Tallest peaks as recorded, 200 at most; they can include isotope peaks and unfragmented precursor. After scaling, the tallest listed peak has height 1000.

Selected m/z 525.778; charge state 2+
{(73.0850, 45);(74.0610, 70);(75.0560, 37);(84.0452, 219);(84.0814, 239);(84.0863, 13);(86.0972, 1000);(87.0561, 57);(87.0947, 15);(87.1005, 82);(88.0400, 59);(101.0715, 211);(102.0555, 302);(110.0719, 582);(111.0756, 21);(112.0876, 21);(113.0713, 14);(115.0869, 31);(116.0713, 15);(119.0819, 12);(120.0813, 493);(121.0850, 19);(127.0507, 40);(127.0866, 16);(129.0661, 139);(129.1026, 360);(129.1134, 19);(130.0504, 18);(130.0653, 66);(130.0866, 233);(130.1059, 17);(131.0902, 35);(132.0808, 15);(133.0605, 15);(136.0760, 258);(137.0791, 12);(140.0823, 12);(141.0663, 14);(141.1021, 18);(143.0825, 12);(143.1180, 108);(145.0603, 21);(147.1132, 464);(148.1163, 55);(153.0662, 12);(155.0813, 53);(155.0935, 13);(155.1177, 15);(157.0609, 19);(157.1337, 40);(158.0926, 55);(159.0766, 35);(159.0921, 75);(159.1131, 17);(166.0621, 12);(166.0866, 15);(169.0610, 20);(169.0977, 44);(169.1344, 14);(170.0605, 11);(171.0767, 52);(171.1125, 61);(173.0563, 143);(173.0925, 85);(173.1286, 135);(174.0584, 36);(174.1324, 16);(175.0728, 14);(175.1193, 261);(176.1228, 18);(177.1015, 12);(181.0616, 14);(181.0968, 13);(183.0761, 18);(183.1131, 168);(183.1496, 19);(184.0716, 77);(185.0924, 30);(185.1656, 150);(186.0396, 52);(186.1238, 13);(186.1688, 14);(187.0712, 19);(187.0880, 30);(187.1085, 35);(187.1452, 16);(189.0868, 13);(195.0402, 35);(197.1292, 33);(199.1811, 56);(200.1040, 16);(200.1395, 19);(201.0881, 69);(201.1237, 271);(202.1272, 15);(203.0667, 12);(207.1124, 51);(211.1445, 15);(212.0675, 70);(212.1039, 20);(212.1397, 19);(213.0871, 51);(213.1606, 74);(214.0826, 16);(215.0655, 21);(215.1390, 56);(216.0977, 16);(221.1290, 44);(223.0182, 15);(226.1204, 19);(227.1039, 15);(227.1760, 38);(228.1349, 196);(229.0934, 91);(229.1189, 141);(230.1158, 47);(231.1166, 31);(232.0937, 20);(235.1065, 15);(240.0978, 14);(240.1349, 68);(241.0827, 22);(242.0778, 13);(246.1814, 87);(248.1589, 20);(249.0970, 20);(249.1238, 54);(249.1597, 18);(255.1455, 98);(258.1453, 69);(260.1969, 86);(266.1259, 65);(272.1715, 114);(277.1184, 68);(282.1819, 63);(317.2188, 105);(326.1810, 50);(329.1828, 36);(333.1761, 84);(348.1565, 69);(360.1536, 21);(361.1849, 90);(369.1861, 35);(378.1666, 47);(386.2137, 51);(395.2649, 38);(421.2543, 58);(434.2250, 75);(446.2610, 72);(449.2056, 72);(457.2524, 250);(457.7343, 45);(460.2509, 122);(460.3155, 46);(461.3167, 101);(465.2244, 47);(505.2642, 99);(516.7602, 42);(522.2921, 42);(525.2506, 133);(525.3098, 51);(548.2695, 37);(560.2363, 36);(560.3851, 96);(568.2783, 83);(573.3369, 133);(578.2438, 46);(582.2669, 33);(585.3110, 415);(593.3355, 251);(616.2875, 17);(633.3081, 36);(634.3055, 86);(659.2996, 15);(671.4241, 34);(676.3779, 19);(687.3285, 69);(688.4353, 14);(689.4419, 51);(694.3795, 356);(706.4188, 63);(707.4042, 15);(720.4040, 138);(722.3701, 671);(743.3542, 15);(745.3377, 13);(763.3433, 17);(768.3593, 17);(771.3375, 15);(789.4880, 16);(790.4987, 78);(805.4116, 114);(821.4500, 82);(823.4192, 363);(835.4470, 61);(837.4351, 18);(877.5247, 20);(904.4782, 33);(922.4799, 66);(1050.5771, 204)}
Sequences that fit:
1. GAVETFEAVK (99%)
PTMs: none; Formula: C47H75N11O16; Calculated monoisotopic mass: 1049.5393 Da; Bonds covered: 8 of 9; Protein: Pyruvate carboxylase (SMACR_05967, A0A8S8ZUM7); Residues: 159-168; Protein's organism: Sordaria macrospora; Peptide ends: one end was not made by the enzyme; Stretches of unproven order: G1-A2
Matched peaks:
Imm-T	74.0610
Imm-E-H2O	84.0452
Imm-K-NH3	84.0814
a2+	101.0715
Imm-E	102.0555
Imm-F	120.0813
Imm-F 13C	121.0850
b2+	129.0661
y1-H2O+	129.1026
y1-NH3+	130.0866
y1-NH3+ 13C	131.0902
y1+	147.1132
y1+ 13C	148.1163
a3+	200.1395
b3+	228.1349
y2+	246.1814
y3+	317.2188
internal-FEA	348.1565
internal-ETF-H2O	360.1536
internal-ETF	378.1666
y4+	446.2610
internal-TFEA	449.2056
y5+	593.3355
y6+	694.3795
y7-H2O+	805.4116
y7+	823.4192
y8-H2O+	904.4782

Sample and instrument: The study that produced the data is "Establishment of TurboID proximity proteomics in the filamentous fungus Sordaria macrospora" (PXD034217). The sample was obtained from Sordaria macrospora. The sample: material: mycelium; medium: Sordaria Westergaard's medium with 50 nM biotin and 40 mg/L arginine; time: 4 days growth; treatment: biotin boost 10 µM, 30 min; extract: biotin affinity purification (Strep-Tactin). Enzyme: trypsin. The data come from Q Exactive HF. Multiply charged fragments may be listed at their singly charged m/z, since the data were charge-deconvoluted.